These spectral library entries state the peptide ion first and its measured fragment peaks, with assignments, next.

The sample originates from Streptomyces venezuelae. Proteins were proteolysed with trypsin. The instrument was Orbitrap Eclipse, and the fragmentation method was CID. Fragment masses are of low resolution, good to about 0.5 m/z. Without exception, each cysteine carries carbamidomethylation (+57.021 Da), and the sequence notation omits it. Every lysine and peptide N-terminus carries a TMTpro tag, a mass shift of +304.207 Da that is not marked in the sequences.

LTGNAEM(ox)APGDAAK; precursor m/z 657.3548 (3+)
270.14 7
341.16 13
388.34 3
412.08 9
418.33 3 b1
422.75 13
431.80 100 y6^2+
433.15 2
445.77 5
450.40 7
451.39 68 y1
452.39 4 y1 isotope
458.32 3
467.41 14 y7^2+
485.92 3
510.98 4
519.35 43 b7^2+ or b2
521.44 3
522.38 56 y2
523.18 6
540.95 8 y8^2+
545.95 8
550.52 2
554.87 66 b8^2+
593.45 19 y3
594.59 3 y3 isotope
595.42 2
603.40 3 b9^2+
609.99 5
622.63 12
625.37 3
630.12 8
631.23 5
632.00 6
636.08 5
642.81 2
645.41 9
646.04 5
648.32 3
651.23 6
670.64 6
689.47 21
690.55 3
708.53 5 y4
716.09 7
724.23 7
725.00 85 b12^2+
751.33 15 b13-H2O^2+
752.10 3
760.44 81 b13^2+
761.61 7
765.47 6 y5
777.27 4
844.53 4 y6-H2O
861.63 3
862.60 40 y6
863.49 7 y6 isotope
889.29 2
890.54 14 b6
1037.65 16 b7
1090.60 3 b8-H2O
1107.73 7
1108.65 79 b8
1109.69 9 b8 isotope
P(correct): 0.99

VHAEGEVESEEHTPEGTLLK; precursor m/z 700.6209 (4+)
374.90 26
399.88 7 b5^2+
451.39 51 y1
464.17 9
476.82 9
489.88 7
513.81 20 b7^2+
561.33 9
563.37 11
564.49 72 y2
565.47 11 y2 isotope
578.30 8 b8^2+
580.48 22
597.44 36
611.17 11
619.44 7
620.56 7
632.54 16
633.24 14
646.75 14
647.93 15
650.31 8
659.42 10
661.78 8
663.19 7
664.67 48
665.65 11
667.23 10
668.44 80 y15^3+
670.93 10
673.82 11
674.84 11
676.24 33
677.53 12 y3
678.78 7
679.84 9
682.49 26
686.46 14 b10^2+
688.35 25
689.47 14
691.58 46
692.71 7
708.50 21
730.99 11
736.80 7
740.16 100
746.20 59 b18^3+
748.54 15
749.50 12
777.94 9
783.80 56 b19^3+
790.27 7
796.20 22
819.71 15 b12^2+
835.54 15 y5
836.52 11
869.87 8 b13^2+
878.69 11
879.65 7
887.68 12 y13^2+
982.77 7
1053.23 19 b17-H2O^2+
1061.95 20 b17^2+ or y7
1118.70 12 b18^2+
P(correct): 0.99

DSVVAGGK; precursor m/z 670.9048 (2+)
230.24 3
233.16 2
305.26 2
323.20 1
348.30 2
388.44 1
419.63 2
420.28 45 b1
421.22 2 b1 isotope
451.42 8 y1
479.30 2
507.30 11 b2
508.38 11 y2
556.43 2
565.40 41 y3
566.00 2
578.48 6 a3
583.72 5
584.60 1
588.31 2 b3-H2O
606.45 34 b3
621.61 1
635.67 1
636.48 50 y4
637.40 2 y4 isotope
650.30 1
655.84 2
661.97 20 parent-H2O^2+
677.43 2 a4
695.60 1
704.57 2
705.48 44 b4
706.22 5
735.54 38 y5
736.52 1 y5 isotope
766.52 2
775.88 2
776.55 34 b5
777.45 1 b5 isotope
833.56 12 b6
834.64 8 y6
890.54 8 b7
908.57 3
921.64 56 y7
922.64 3 y7 isotope
1036.70 10
1108.77 7
1109.77 4
1111.76 12
1161.69 1
1162.72 3
1167.77 3
1168.74 3
1179.75 39
1180.81 50
1181.79 22
1182.71 2
1184.77 21
1185.75 100
1186.72 23
1187.58 3
1208.77 2
1213.80 1
1214.75 2
P(correct): 0.99